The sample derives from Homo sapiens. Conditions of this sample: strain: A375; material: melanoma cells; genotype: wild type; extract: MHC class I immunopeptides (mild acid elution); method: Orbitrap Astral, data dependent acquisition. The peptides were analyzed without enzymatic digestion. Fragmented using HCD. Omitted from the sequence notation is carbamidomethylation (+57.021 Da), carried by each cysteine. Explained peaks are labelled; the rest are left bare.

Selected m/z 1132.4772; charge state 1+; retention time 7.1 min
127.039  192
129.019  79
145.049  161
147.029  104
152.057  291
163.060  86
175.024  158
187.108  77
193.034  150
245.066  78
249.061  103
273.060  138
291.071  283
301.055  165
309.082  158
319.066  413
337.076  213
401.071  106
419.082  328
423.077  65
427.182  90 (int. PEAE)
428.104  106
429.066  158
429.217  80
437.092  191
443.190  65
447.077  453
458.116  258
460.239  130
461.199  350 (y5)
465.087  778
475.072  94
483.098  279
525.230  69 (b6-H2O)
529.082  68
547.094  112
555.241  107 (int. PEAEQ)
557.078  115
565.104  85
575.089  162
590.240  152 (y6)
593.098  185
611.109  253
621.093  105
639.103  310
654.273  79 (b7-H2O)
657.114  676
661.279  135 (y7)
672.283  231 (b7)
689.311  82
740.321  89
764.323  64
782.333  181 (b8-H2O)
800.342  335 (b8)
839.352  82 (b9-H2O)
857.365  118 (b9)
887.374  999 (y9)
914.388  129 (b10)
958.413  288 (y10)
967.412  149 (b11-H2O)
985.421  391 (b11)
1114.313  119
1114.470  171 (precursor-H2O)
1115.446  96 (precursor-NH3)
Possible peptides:
- SSAPEAEQGGAE [secure]
Molecular formula: C44H69N13O22; Monoisotopic mass: 1131.4680 Da; Intensity explained: 33%; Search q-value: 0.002; Taxon: Homo sapiens; Order not fixed by the main ion series: P4-E5